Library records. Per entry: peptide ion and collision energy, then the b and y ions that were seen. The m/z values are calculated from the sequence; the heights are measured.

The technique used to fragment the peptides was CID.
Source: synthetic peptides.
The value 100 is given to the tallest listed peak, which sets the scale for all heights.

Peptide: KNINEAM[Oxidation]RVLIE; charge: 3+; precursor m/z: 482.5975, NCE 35
moz=148.060; height=6; ion=y(1)
moz=243.145; height=1; ion=b(2)
moz=261.145; height=7; ion=y(2)
moz=300.161; height=1; ion=b(5)²⁺
moz=315.203; height=1; ion=y(5)²⁺
moz=335.680; height=1; ion=b(6)²⁺
moz=356.229; height=1; ion=b(3)
moz=374.229; height=1; ion=y(3)
moz=388.720; height=1; ion=y(6)²⁺
moz=409.197; height=2; ion=b(7)²⁺
moz=424.239; height=2; ion=y(7)²⁺
moz=470.272; height=3; ion=b(4)
moz=473.297; height=6; ion=y(4)
moz=487.248; height=1; ion=b(8)²⁺
moz=536.782; height=6; ion=b(9)²⁺
moz=593.324; height=22; ion=b(10)²⁺
moz=599.315; height=2; ion=b(5)
moz=602.324; height=1; ion=y(10)²⁺
moz=629.398; height=1; ion=y(5)
moz=649.866; height=100; ion=b(11)²⁺
moz=659.345; height=1; ion=y(11)²⁺
moz=670.352; height=1; ion=b(6)
moz=776.433; height=2; ion=y(6)
moz=817.387; height=1; ion=b(7)
moz=847.471; height=1; ion=y(7)
moz=976.513; height=1; ion=y(8)

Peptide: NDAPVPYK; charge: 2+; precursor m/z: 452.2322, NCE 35
moz=147.113; height=1; ion=y(1)
moz=230.077; height=42; ion=b(2)
moz=301.114; height=52; ion=b(3)
moz=302.179; height=10; ion=y(5)²⁺
moz=310.176; height=1; ion=y(2)
moz=337.697; height=12; ion=y(6)²⁺
moz=395.211; height=2; ion=y(7)²⁺
moz=398.167; height=1; ion=b(4)
moz=407.229; height=27; ion=y(3)
moz=497.235; height=12; ion=b(5)
moz=506.297; height=2; ion=y(4)
moz=594.288; height=1; ion=b(6)
moz=603.350; height=100; ion=y(5)
moz=674.387; height=54; ion=y(6)
moz=757.352; height=2; ion=b(7)
moz=789.414; height=3; ion=y(7)

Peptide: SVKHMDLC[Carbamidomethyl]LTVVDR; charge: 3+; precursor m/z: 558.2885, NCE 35
moz=158.105; height=1; ion=b(3)²⁺
moz=175.119; height=7; ion=y(1)
moz=187.108; height=4; ion=b(2)
moz=195.111; height=1; ion=y(3)²⁺
moz=226.634; height=1; ion=b(4)²⁺
moz=244.645; height=2; ion=y(4)²⁺
moz=290.146; height=6; ion=y(2)
moz=292.155; height=1; ion=b(5)²⁺
moz=295.169; height=2; ion=y(5)²⁺
moz=315.203; height=1; ion=b(3)
moz=349.668; height=9; ion=b(6)²⁺
moz=351.711; height=2; ion=y(6)²⁺
moz=389.214; height=46; ion=y(3)
moz=406.210; height=14; ion=b(7)²⁺
moz=431.726; height=6; ion=y(7)²⁺
moz=452.262; height=3; ion=b(4)
moz=486.225; height=32; ion=b(8)²⁺
moz=488.268; height=60; ion=y(8)²⁺
moz=488.283; height=60; ion=y(4)
moz=542.768; height=49; ion=b(9)²⁺
moz=583.302; height=4; ion=b(5)
moz=589.330; height=100; ion=y(5)
moz=593.291; height=18; ion=b(10)²⁺
moz=611.302; height=3; ion=y(10)²⁺
moz=642.826; height=28; ion=b(11)²⁺
moz=679.831; height=14; ion=y(11)²⁺
moz=692.360; height=5; ion=b(12)²⁺
moz=698.329; height=14; ion=b(6)
moz=702.414; height=48; ion=y(6)
moz=743.879; height=29; ion=y(12)²⁺
moz=749.873; height=15; ion=b(13)²⁺
moz=793.413; height=3; ion=y(13)²⁺
moz=811.413; height=11; ion=b(7)
moz=862.445; height=13; ion=y(7)
moz=971.444; height=6; ion=b(8)
moz=975.529; height=3; ion=y(8)
moz=1084.528; height=4; ion=b(9)
moz=1090.556; height=1; ion=y(9)
moz=1185.575; height=1; ion=b(10)
moz=1221.597; height=1; ion=y(10)

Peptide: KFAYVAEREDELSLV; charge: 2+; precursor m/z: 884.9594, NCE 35
moz=276.171; height=1; ion=b(2)
moz=318.202; height=1; ion=y(3)
moz=347.208; height=1; ion=b(3)
moz=405.213; height=1; ion=b(7)²⁺
moz=431.286; height=1; ion=y(4)
moz=483.264; height=1; ion=b(8)²⁺
moz=510.271; height=2; ion=b(4)
moz=545.275; height=1; ion=y(9)²⁺
moz=560.329; height=1; ion=y(5)
moz=605.299; height=6; ion=b(10)²⁺
moz=609.340; height=5; ion=b(5)
moz=630.328; height=1; ion=y(11)²⁺
moz=669.820; height=10; ion=b(11)²⁺
moz=675.356; height=1; ion=y(6)
moz=680.377; height=3; ion=b(6)
moz=711.859; height=1; ion=y(12)²⁺
moz=726.362; height=35; ion=b(12)²⁺
moz=747.378; height=3; ion=y(13)²⁺
moz=769.878; height=54; ion=b(13)²⁺
moz=804.399; height=2; ion=y(7)
moz=809.419; height=5; ion=b(7)
moz=826.420; height=100; ion=b(14)²⁺
moz=960.500; height=5; ion=y(8)
moz=965.520; height=2; ion=b(8)
moz=1089.542; height=4; ion=y(9)
moz=1094.563; height=3; ion=b(9)
moz=1160.579; height=13; ion=y(10)
moz=1209.590; height=10; ion=b(10)
moz=1259.648; height=7; ion=y(11)
moz=1338.632; height=5; ion=b(11)
moz=1422.711; height=4; ion=y(12)
moz=1451.717; height=5; ion=b(12)
moz=1493.748; height=4; ion=y(13)
moz=1538.749; height=2; ion=b(13)
moz=1640.817; height=4; ion=y(14)
moz=1651.833; height=1; ion=b(14)

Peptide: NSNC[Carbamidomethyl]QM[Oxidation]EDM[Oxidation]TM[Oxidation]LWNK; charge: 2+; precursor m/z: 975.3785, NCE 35
moz=316.125; height=4; ion=b(3)
moz=447.235; height=67; ion=y(3)
moz=476.156; height=20; ion=b(4)
moz=478.222; height=1; ion=y(7)²⁺
moz=535.736; height=2; ion=y(8)²⁺
moz=560.319; height=59; ion=y(4)
moz=600.257; height=2; ion=y(9)²⁺
moz=604.214; height=11; ion=b(5)
moz=673.775; height=1; ion=y(10)²⁺
moz=707.354; height=41; ion=y(5)
moz=737.804; height=9; ion=y(11)²⁺
moz=751.250; height=18; ion=b(6)
moz=808.402; height=67; ion=y(6)
moz=817.820; height=60; ion=y(12)²⁺
moz=874.841; height=100; ion=y(13)²⁺
moz=880.292; height=18; ion=b(7)
moz=918.357; height=47; ion=y(14)²⁺
moz=955.438; height=45; ion=y(7)
moz=995.319; height=29; ion=b(8)
moz=1070.464; height=50; ion=y(8)
moz=1142.355; height=20; ion=b(9)
moz=1199.507; height=65; ion=y(9)
moz=1243.402; height=11; ion=b(10)
moz=1346.542; height=52; ion=y(10)
moz=1390.438; height=34; ion=b(11)
moz=1474.601; height=24; ion=y(11)
moz=1503.522; height=47; ion=b(12)
moz=1634.632; height=20; ion=y(12)
moz=1689.601; height=51; ion=b(13)
moz=1748.675; height=1; ion=y(13)
moz=1803.644; height=18; ion=b(14)

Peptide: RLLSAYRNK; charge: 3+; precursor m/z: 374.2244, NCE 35
moz=131.081; height=3; ion=y(2)²⁺
moz=147.113; height=25; ion=y(1)
moz=192.142; height=1; ion=b(3)²⁺
moz=209.132; height=2; ion=y(3)²⁺
moz=235.658; height=5; ion=b(4)²⁺
moz=261.156; height=31; ion=y(2)
moz=270.192; height=15; ion=b(2)
moz=271.176; height=3; ion=b(5)²⁺
moz=290.664; height=13; ion=y(4)²⁺
moz=326.182; height=17; ion=y(5)²⁺
moz=352.708; height=26; ion=b(6)²⁺
moz=383.277; height=21; ion=b(3)
moz=417.257; height=16; ion=y(3)
moz=426.240; height=4; ion=y(7)²⁺
moz=430.759; height=26; ion=b(7)²⁺
moz=470.309; height=29; ion=b(4)
moz=482.782; height=22; ion=y(8)²⁺
moz=487.780; height=100; ion=b(8)²⁺
moz=541.346; height=20; ion=b(5)
moz=580.320; height=24; ion=y(4)
moz=651.357; height=6; ion=y(5)
moz=704.409; height=1; ion=b(6)
moz=738.389; height=4; ion=y(6)
moz=851.473; height=2; ion=y(7)
moz=860.510; height=1; ion=b(7)
moz=964.557; height=1; ion=y(8)

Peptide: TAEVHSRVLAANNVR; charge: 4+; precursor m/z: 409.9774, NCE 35
moz=173.092; height=16; ion=b(2)
moz=175.119; height=10; ion=y(1)
moz=194.619; height=3; ion=y(3)²⁺
moz=251.640; height=7; ion=y(4)²⁺
moz=261.137; height=1; ion=b(7)³⁺
moz=269.635; height=5; ion=b(5)²⁺
moz=274.187; height=18; ion=y(2)
moz=287.159; height=4; ion=y(5)²⁺
moz=294.159; height=1; ion=b(8)³⁺
moz=302.135; height=3; ion=b(3)
moz=313.151; height=1; ion=b(6)²⁺
moz=322.677; height=1; ion=y(6)²⁺
moz=331.854; height=5; ion=b(9)³⁺
moz=338.205; height=1; ion=y(9)³⁺
moz=355.533; height=20; ion=b(10)³⁺
moz=367.216; height=2; ion=y(10)³⁺
moz=379.212; height=27; ion=b(11)³⁺
moz=379.219; height=27; ion=y(7)²⁺
moz=388.230; height=35; ion=y(3)
moz=391.201; height=4; ion=b(7)²⁺
moz=417.226; height=18; ion=b(12)³⁺
moz=428.754; height=1; ion=y(8)²⁺
moz=440.735; height=16; ion=b(8)²⁺
moz=445.925; height=20; ion=y(12)³⁺
moz=455.241; height=11; ion=b(13)³⁺
moz=488.264; height=2; ion=b(14)³⁺
moz=488.939; height=100; ion=y(13)³⁺
moz=497.277; height=10; ion=b(9)²⁺
moz=502.273; height=24; ion=y(4)
moz=506.804; height=74; ion=y(9)²⁺
moz=512.618; height=83; ion=y(14)³⁺
moz=532.796; height=37; ion=b(10)²⁺
moz=538.262; height=1; ion=b(5)
moz=550.320; height=11; ion=y(10)²⁺
moz=568.315; height=56; ion=b(11)²⁺
moz=573.310; height=4; ion=y(5)
moz=618.850; height=2; ion=y(11)²⁺
moz=625.294; height=26; ion=b(6)
moz=625.336; height=26; ion=b(12)²⁺
moz=644.347; height=2; ion=y(6)
moz=668.384; height=1; ion=y(12)²⁺
moz=682.357; height=11; ion=b(13)²⁺
moz=757.432; height=1; ion=y(7)
moz=781.395; height=1; ion=b(7)
moz=856.500; height=1; ion=y(8)
moz=880.464; height=1; ion=b(8)
moz=993.548; height=1; ion=b(9)
moz=1064.585; height=1; ion=b(10)

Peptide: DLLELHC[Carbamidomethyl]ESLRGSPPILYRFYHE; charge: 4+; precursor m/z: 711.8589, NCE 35
moz=229.118; height=9; ion=b(2)
moz=251.122; height=2; ion=y(5)³⁺
moz=285.119; height=6; ion=y(2)
moz=298.129; height=2; ion=y(4)²⁺
moz=305.477; height=1; ion=y(6)³⁺
moz=342.202; height=8; ion=b(3)
moz=343.171; height=2; ion=y(7)³⁺
moz=361.198; height=1; ion=b(6)²⁺
moz=376.180; height=1; ion=y(5)²⁺
moz=413.217; height=1; ion=y(9)³⁺
moz=441.213; height=2; ion=b(7)²⁺
moz=445.568; height=1; ion=y(10)³⁺
moz=448.183; height=3; ion=y(3)
moz=456.231; height=1; ion=b(11)³⁺
moz=457.711; height=3; ion=y(6)²⁺
moz=471.245; height=11; ion=b(4)
moz=475.238; height=1; ion=b(12)³⁺
moz=493.586; height=2; ion=y(12)³⁺
moz=504.249; height=2; ion=b(13)³⁺
moz=514.253; height=4; ion=y(7)²⁺
moz=536.600; height=1; ion=b(14)³⁺
moz=545.619; height=1; ion=y(13)³⁺
moz=549.250; height=1; ion=b(9)²⁺
moz=570.795; height=1; ion=y(8)²⁺
moz=583.314; height=3; ion=y(14)³⁺
moz=584.329; height=5; ion=b(5)
moz=605.792; height=3; ion=b(10)²⁺
moz=606.645; height=3; ion=b(16)³⁺
moz=612.325; height=18; ion=y(15)³⁺
moz=619.322; height=5; ion=y(9)²⁺
moz=644.340; height=3; ion=b(17)³⁺
moz=655.339; height=100; ion=y(16)³⁺
moz=667.848; height=24; ion=y(10)²⁺
moz=683.843; height=48; ion=b(11)²⁺
moz=721.388; height=4; ion=b(6)
moz=750.728; height=5; ion=b(19)³⁺
moz=751.352; height=6; ion=y(5)
moz=799.751; height=10; ion=b(20)³⁺
moz=804.396; height=4; ion=b(14)²⁺
moz=817.926; height=4; ion=y(13)²⁺
moz=835.078; height=65; ion=y(20)³⁺
moz=872.772; height=45; ion=y(21)³⁺
moz=874.468; height=4; ion=y(14)²⁺
moz=881.419; height=5; ion=b(7)
moz=909.464; height=14; ion=b(16)²⁺
moz=910.467; height=4; ion=y(22)³⁺
moz=914.416; height=12; ion=y(6)
moz=917.984; height=6; ion=y(15)²⁺
moz=966.006; height=3; ion=b(17)²⁺
moz=982.505; height=10; ion=y(16)²⁺
moz=1010.461; height=5; ion=b(8)
moz=1027.500; height=8; ion=y(7)
moz=1047.538; height=1; ion=b(18)²⁺
moz=1062.520; height=26; ion=y(17)²⁺
moz=1097.493; height=1; ion=b(9)
moz=1125.589; height=1; ion=b(19)²⁺
moz=1131.050; height=2; ion=y(18)²⁺
moz=1140.584; height=2; ion=y(8)
moz=1187.592; height=1; ion=y(19)²⁺
moz=1199.123; height=1; ion=b(20)²⁺
moz=1210.577; height=1; ion=b(10)
moz=1237.636; height=4; ion=y(9)
moz=1280.655; height=1; ion=b(21)²⁺
moz=1308.655; height=1; ion=y(21)²⁺
moz=1334.689; height=2; ion=y(10)
moz=1366.678; height=1; ion=b(11)
moz=1421.721; height=1; ion=y(11)
moz=1423.700; height=1; ion=b(12)
moz=1478.743; height=1; ion=y(12)
moz=1510.732; height=1; ion=b(13)

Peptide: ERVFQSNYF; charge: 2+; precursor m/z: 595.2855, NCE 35
moz=166.086; height=1; ion=y(1)
moz=286.151; height=4; ion=b(2)
moz=329.150; height=16; ion=y(2)
moz=385.219; height=3; ion=b(3)
moz=431.214; height=3; ion=b(7)²⁺
moz=443.193; height=2; ion=y(3)
moz=512.746; height=100; ion=b(8)²⁺
moz=530.225; height=12; ion=y(4)
moz=532.288; height=6; ion=b(4)
moz=658.283; height=4; ion=y(5)
moz=660.346; height=19; ion=b(5)
moz=747.378; height=3; ion=b(6)
moz=805.352; height=3; ion=y(6)
moz=861.421; height=17; ion=b(7)
moz=904.420; height=5; ion=y(7)
moz=1024.485; height=24; ion=b(8)

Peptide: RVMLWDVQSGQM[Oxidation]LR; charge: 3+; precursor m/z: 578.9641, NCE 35
moz=175.119; height=6; ion=y(1)
moz=194.112; height=1; ion=b(3)²⁺
moz=218.123; height=3; ion=y(3)²⁺
moz=256.177; height=2; ion=b(2)
moz=282.152; height=4; ion=y(4)²⁺
moz=288.203; height=16; ion=y(2)
moz=310.663; height=8; ion=y(5)²⁺
moz=354.179; height=27; ion=y(6)²⁺
moz=387.217; height=6; ion=b(3)
moz=401.207; height=12; ion=b(6)²⁺
moz=418.208; height=48; ion=y(7)²⁺
moz=435.238; height=18; ion=y(3)
moz=450.742; height=76; ion=b(7)²⁺
moz=467.742; height=16; ion=y(8)²⁺
moz=500.301; height=26; ion=b(4)
moz=514.771; height=34; ion=b(8)²⁺
moz=525.256; height=11; ion=y(9)²⁺
moz=558.287; height=55; ion=b(9)²⁺
moz=563.297; height=37; ion=y(4)
moz=586.798; height=2; ion=b(10)²⁺
moz=618.296; height=5; ion=y(10)²⁺
moz=620.318; height=81; ion=y(5)
moz=650.827; height=17; ion=b(11)²⁺
moz=674.838; height=5; ion=y(11)²⁺
moz=686.381; height=22; ion=b(5)
moz=707.350; height=100; ion=y(6)
moz=724.345; height=34; ion=b(12)²⁺
moz=740.358; height=3; ion=y(12)²⁺
moz=780.887; height=29; ion=b(13)²⁺
moz=789.892; height=3; ion=y(13)²⁺
moz=801.408; height=78; ion=b(6)
moz=835.409; height=48; ion=y(7)
moz=900.476; height=44; ion=b(7)
moz=934.477; height=2; ion=y(8)
moz=1028.535; height=15; ion=b(8)
moz=1049.504; height=3; ion=y(9)
moz=1115.567; height=2; ion=b(9)
moz=1172.588; height=1; ion=b(10)
moz=1235.584; height=1; ion=y(10)
moz=1560.766; height=1; ion=b(13)

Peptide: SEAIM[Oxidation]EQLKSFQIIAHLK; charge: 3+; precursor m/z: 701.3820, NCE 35
moz=199.132; height=2; ion=y(3)²⁺
moz=217.082; height=10; ion=b(2)
moz=260.197; height=5; ion=y(2)
moz=288.119; height=14; ion=b(3)
moz=291.192; height=1; ion=y(5)²⁺
moz=397.256; height=3; ion=y(3)
moz=401.203; height=10; ion=b(4)
moz=468.293; height=12; ion=y(4)
moz=485.298; height=11; ion=y(8)²⁺
moz=523.763; height=2; ion=b(9)²⁺
moz=528.814; height=5; ion=y(9)²⁺
moz=548.238; height=7; ion=b(5)
moz=567.279; height=7; ion=b(10)²⁺
moz=581.377; height=16; ion=y(5)
moz=592.861; height=16; ion=y(10)²⁺
moz=640.813; height=2; ion=b(11)²⁺
moz=649.403; height=17; ion=y(11)²⁺
moz=677.281; height=11; ion=b(6)
moz=694.461; height=27; ion=y(6)
moz=704.842; height=3; ion=b(12)²⁺
moz=713.432; height=4; ion=y(12)²⁺
moz=761.385; height=10; ion=b(13)²⁺
moz=777.954; height=18; ion=y(13)²⁺
moz=805.340; height=9; ion=b(7)
moz=822.520; height=16; ion=y(7)
moz=851.471; height=65; ion=y(14)²⁺
moz=853.445; height=7; ion=b(15)²⁺
moz=908.013; height=43; ion=y(15)²⁺
moz=918.424; height=11; ion=b(8)
moz=921.975; height=22; ion=b(16)²⁺
moz=943.532; height=100; ion=y(16)²⁺
moz=969.588; height=7; ion=y(8)
moz=978.517; height=21; ion=b(17)²⁺
moz=1046.519; height=5; ion=b(9)
moz=1056.620; height=7; ion=y(9)
moz=1133.551; height=6; ion=b(10)
moz=1280.619; height=3; ion=b(11)
moz=1408.678; height=1; ion=b(12)
moz=1521.762; height=1; ion=b(13)

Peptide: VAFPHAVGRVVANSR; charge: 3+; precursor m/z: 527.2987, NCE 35
moz=171.113; height=4; ion=b(2)
moz=175.119; height=1; ion=y(1)
moz=188.601; height=1; ion=y(3)²⁺
moz=224.119; height=1; ion=y(4)²⁺
moz=262.151; height=1; ion=y(2)
moz=312.169; height=1; ion=b(6)²⁺
moz=318.181; height=5; ion=b(3)
moz=323.188; height=1; ion=y(6)²⁺
moz=361.703; height=1; ion=b(7)²⁺
moz=376.194; height=1; ion=y(3)
moz=401.238; height=1; ion=y(7)²⁺
moz=429.749; height=6; ion=y(8)²⁺
moz=447.231; height=3; ion=y(4)
moz=468.264; height=2; ion=b(9)²⁺
moz=479.283; height=9; ion=y(9)²⁺
moz=514.802; height=26; ion=y(10)²⁺
moz=546.299; height=2; ion=y(5)
moz=552.293; height=1; ion=b(5)
moz=567.333; height=3; ion=b(11)²⁺
moz=583.331; height=18; ion=y(11)²⁺
moz=623.330; height=4; ion=b(6)
moz=631.857; height=100; ion=y(12)²⁺
moz=645.368; height=3; ion=y(6)
moz=659.873; height=6; ion=b(13)²⁺
moz=703.389; height=1; ion=b(14)²⁺
moz=705.392; height=62; ion=y(13)²⁺
moz=722.398; height=2; ion=b(7)
moz=740.910; height=20; ion=y(14)²⁺
moz=779.420; height=1; ion=b(8)
moz=801.469; height=1; ion=y(7)
moz=858.490; height=2; ion=y(8)
moz=935.521; height=1; ion=b(9)
moz=957.559; height=1; ion=y(9)
moz=1028.596; height=1; ion=y(10)
moz=1034.589; height=1; ion=b(10)